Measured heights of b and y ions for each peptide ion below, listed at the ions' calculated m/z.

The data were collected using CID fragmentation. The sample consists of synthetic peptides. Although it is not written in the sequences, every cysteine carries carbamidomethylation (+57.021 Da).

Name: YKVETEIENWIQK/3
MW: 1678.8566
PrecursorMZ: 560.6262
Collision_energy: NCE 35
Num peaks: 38
196.121 1 b3++
275.171 12 y2
287.671 1 y4++
292.166 10 b2
311.166 1 b5++
344.692 9 y5++
375.687 13 b6++
388.255 16 y3
391.234 5 b3
409.214 10 y6++
432.229 21 b7++
465.756 33 y7++
496.750 26 b8++
520.277 8 b4
530.277 2 y8++
553.772 7 b9++
574.335 16 y4
580.801 5 y9++
621.324 5 b5
645.322 2 y10++
646.812 10 b10++
688.378 47 y5
694.856 14 y11++
703.354 24 b11++
750.367 42 b6
758.904 24 y12++
767.383 100 b12++
817.420 47 y6
863.451 15 b7
930.504 8 y7
992.494 7 b8
1059.547 1 y8
1106.536 1 b9
1160.595 1 y9
1289.637 1 y10
1292.616 1 b10
1388.706 1 y11
1405.700 1 b11

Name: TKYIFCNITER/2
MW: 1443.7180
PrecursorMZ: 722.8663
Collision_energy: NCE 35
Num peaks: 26
230.150 13 b2
304.162 3 y2
327.186 1 b5++
393.213 18 b3
396.687 1 y6++
405.209 12 y3
407.202 2 b6++
464.223 2 b7++
470.221 2 y7++
506.297 22 b4
518.293 9 y4
526.763 2 y8++
571.289 2 b9++
608.295 5 y9++
632.336 15 y5
653.366 12 b5
672.342 10 y10++
792.367 37 y6
813.396 6 b6
927.439 6 b7
939.435 100 y7
1040.523 13 b8
1052.519 67 y8
1141.571 3 b9
1215.583 98 y9
1270.614 8 b10

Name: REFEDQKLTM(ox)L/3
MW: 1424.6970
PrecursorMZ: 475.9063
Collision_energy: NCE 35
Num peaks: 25
217.113 1 b3++
279.137 6 y2
281.635 1 b4++
286.151 1 b2
311.186 1 y5++
339.148 2 b5++
375.215 3 y6++
380.185 4 y3
403.177 3 b6++
432.728 24 y7++
433.219 5 b3
467.225 13 b7++
493.269 4 y4
497.250 1 y8++
523.767 6 b8++
562.262 6 b4
574.291 20 b9++
621.364 5 y5
635.305 1 y10++
647.808 100 b10++
677.289 4 b5
749.423 1 y6
805.348 3 b6
864.450 1 y7
933.442 1 b7

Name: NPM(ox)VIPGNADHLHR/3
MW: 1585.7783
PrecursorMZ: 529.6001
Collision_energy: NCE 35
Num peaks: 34
175.119 3 y1
212.103 4 b2
213.135 1 y3++
281.664 11 y4++
312.178 5 y2
339.178 2 y5++
359.138 5 b3
374.696 2 y6++
425.262 4 y3
431.718 3 y7++
458.207 12 b4
460.228 3 y8++
508.755 100 y9++
562.321 3 y4
565.297 59 y10++
571.291 8 b5
581.769 3 b11++
614.831 41 y11++
638.311 3 b12++
668.344 1 b6
677.348 3 y5
688.349 27 y12++
706.841 7 b13++
725.365 1 b7
736.875 2 y13++
748.385 11 y6
839.408 1 b8
862.428 1 y7
910.445 1 b9
919.449 1 y8
1016.502 2 y9
1025.472 2 b10
1162.531 1 b11
1275.615 1 b12

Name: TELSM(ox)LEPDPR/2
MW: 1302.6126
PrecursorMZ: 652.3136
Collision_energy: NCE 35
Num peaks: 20
231.098 6 b2
272.172 100 y2
307.151 1 y5++
344.182 5 b3
387.199 3 y3
431.214 1 b4
437.210 1 y7++
484.251 71 y4
537.268 21 y9++
578.249 8 b5
613.294 25 y5
691.333 16 b6
726.378 13 y6
820.376 73 b7
873.413 7 y7
917.428 2 b8
960.445 16 y8
1032.455 98 b9
1073.530 13 y9
1129.508 2 b10

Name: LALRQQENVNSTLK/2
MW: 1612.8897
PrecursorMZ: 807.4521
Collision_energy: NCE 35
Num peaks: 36
260.197 15 y2
298.213 2 b3
361.245 16 y3
388.219 1 y7++
420.240 2 b7++
448.277 24 y4
452.740 2 y8++
454.314 22 b4
477.262 15 b8++
526.796 30 b9++
562.320 43 y5
580.799 3 y10++
582.372 17 b5
583.817 25 b10++
627.333 12 b11++
658.849 4 y11++
661.388 28 y6
677.857 4 b12++
710.431 34 b6
715.392 16 y12++
734.399 6 b13++
750.910 7 y13++
775.431 68 y7
839.473 74 b7
904.473 17 y8
953.516 40 b8
1032.532 10 y9
1052.585 100 b9
1160.591 15 y10
1166.628 69 b10
1253.660 29 b11
1316.692 1 y11
1354.707 46 b12
1429.776 2 y12
1467.791 51 b13
1500.813 1 y13

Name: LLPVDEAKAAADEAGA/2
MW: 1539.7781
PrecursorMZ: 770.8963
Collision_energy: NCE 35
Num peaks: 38
218.114 1 y3
227.175 1 b2
324.228 1 b3
347.156 1 y4
402.198 1 y9++
423.297 1 b4
462.183 1 y5
469.271 1 b9++
502.238 1 y11++
504.790 1 b10++
533.220 4 y6
538.324 1 b5
540.308 1 b11++
559.752 1 y12++
604.257 6 y7
609.286 1 y13++
657.812 100 y14++
662.343 5 b13++
667.366 5 b6
675.294 6 y8
697.862 3 b14++
714.354 4 y15++
726.372 32 b15++
738.403 7 b7
803.389 4 y9
866.498 4 b8
874.427 3 y10
937.535 4 b9
1003.469 3 y11
1008.572 12 b10
1079.609 3 b11
1118.496 4 y12
1194.636 1 b12
1217.564 1 y13
1314.617 7 y14
1323.679 5 b13
1394.716 1 b14
1451.738 1 b15

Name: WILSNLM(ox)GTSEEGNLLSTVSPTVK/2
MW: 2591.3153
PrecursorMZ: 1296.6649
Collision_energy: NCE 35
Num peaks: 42
413.255 2 b3
444.282 30 y4
500.287 1 b4
531.314 67 y5
608.351 1 y12++
614.330 7 b5
630.382 16 y6
727.414 8 b6
731.430 29 y7
737.393 1 y14++
780.909 1 y15++
818.462 82 y8
831.433 4 y16++
859.944 2 y17++
874.449 52 b7
931.471 42 b8
931.546 42 y9
933.462 7 y18++
1032.518 8 b9
1044.630 43 y10
1047.025 5 y20++
1090.541 16 y21++
1119.550 7 b10
1147.083 33 y22++
1158.673 18 y11
1203.625 4 y23++
1215.694 66 y12
1248.593 12 b11
1344.737 53 y13
1377.635 13 b12
1434.657 6 b13
1473.780 27 y14
1548.700 13 b14
1560.812 76 y15
1661.784 34 b15
1661.859 34 y16
1718.881 100 y17
1774.868 24 b16
1861.900 9 b17
1865.916 45 y18
1962.948 4 b18
1979.000 18 y19

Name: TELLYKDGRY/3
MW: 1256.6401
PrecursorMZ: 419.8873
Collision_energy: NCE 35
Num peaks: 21
182.081 1 y1
198.106 1 y3++
231.098 13 b2
255.619 1 y4++
319.666 1 y5++
338.182 1 y2
344.182 2 b3
374.716 1 b6++
395.204 2 y3
401.198 7 y6++
457.740 9 y7++
510.231 4 y4
514.282 100 y8++
538.790 1 b9++
578.803 10 y9++
620.329 1 b5
638.326 1 y5
748.424 1 b6
801.389 1 y6
863.451 1 b7
914.473 1 y7

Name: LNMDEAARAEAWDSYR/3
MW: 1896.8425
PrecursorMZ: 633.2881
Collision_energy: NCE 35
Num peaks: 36
228.134 9 b2
270.624 1 y4++
338.182 1 y2
359.175 1 b3
363.664 4 y5++
399.182 2 y6++
425.214 7 y3
451.213 3 b8++
474.202 4 b4
486.732 6 b9++
499.222 4 y8++
540.241 12 y4
551.253 16 b10++
577.273 15 y9++
586.772 13 b11++
603.244 8 b5
612.791 23 y10++
648.310 16 y11++
674.281 3 b6
679.812 6 b12++
712.831 22 y12++
726.321 15 y5
737.325 10 b13++
745.319 2 b7
770.345 36 y13++
797.358 14 y6
835.865 100 y14++
862.373 6 b15++
892.886 19 y15++
901.420 2 b8
926.400 5 y7
972.457 1 b9
997.437 2 y8
1101.499 2 b10
1153.538 1 y9
1172.536 2 b11

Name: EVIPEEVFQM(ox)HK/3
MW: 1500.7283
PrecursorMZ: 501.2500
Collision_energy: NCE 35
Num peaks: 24
147.113 1 y1
216.107 1 y3++
229.118 7 b2
280.136 1 y4++
284.172 1 y2
342.202 5 b3
353.671 4 y5++
403.205 4 y6++
431.207 1 y3
439.255 1 b4
467.726 6 y7++
532.247 9 y8++
559.266 1 y4
568.298 1 b5
580.774 19 y9++
637.316 100 y10++
678.319 1 b11++
686.850 1 y11++
697.340 1 b6
706.334 1 y5
796.409 1 b7
805.403 1 y6
934.445 1 y7
943.477 1 b8

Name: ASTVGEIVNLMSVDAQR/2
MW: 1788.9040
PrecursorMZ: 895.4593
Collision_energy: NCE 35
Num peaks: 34
303.178 4 y2
359.193 2 b4
374.215 21 y3
416.214 1 b5
460.237 1 y8++
489.242 85 y4
517.258 1 y9++
545.257 2 b6
566.793 1 y10++
588.310 25 y5
623.335 5 y11++
658.341 10 b7
675.342 100 y6
716.367 2 y13++
757.409 11 b8
765.901 6 y14++
806.383 68 y7
816.425 7 y15++
859.941 2 y16++
871.452 8 b9
919.467 23 y8
984.536 26 b10
1033.510 74 y9
1115.577 35 b11
1132.578 53 y10
1202.609 8 b12
1245.662 18 y11
1301.677 21 b13
1374.705 5 y12
1416.704 8 b14
1431.726 18 y13
1487.741 3 b15
1530.794 1 y14
1615.800 5 b16

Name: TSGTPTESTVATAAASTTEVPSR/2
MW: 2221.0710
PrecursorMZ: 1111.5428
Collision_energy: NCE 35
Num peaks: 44
347.156 1 b4
359.204 66 y3
444.209 1 b5
458.272 30 y4
545.257 1 b6
545.280 1 y11++
587.315 9 y5
674.299 4 b7
688.362 20 y6
731.381 1 y15++
761.331 3 b8
789.410 29 y7
839.418 1 y17++
862.379 3 b9
876.442 75 y8
889.942 1 y18++
938.468 32 y19++
947.479 61 y9
961.447 15 b10
988.992 2 y20++
1017.503 7 y21++
1018.516 76 y10
1032.484 10 b11
1061.019 2 y22++
1089.553 47 y11
1133.532 4 b12
1190.601 52 y12
1204.569 9 b13
1261.638 100 y13
1275.606 12 b14
1346.643 17 b15
1360.707 24 y14
1433.675 5 b16
1461.754 17 y15
1534.723 3 b17
1548.786 24 y16
1635.771 3 b18
1677.829 6 y17
1764.813 16 b19
1778.877 1 y18
1863.882 70 b20
1875.929 10 y19
1960.935 1 b21
1976.977 1 y20

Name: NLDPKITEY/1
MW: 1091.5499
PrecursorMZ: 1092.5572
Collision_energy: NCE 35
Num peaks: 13
311.124 1 y2
343.161 1 b3
412.171 1 y3
440.214 5 b4
525.255 2 y4
568.309 2 b5
653.350 3 y5
681.393 16 b6
750.403 100 y6
782.441 5 b7
865.430 3 y7
911.483 16 b8
978.514 1 y8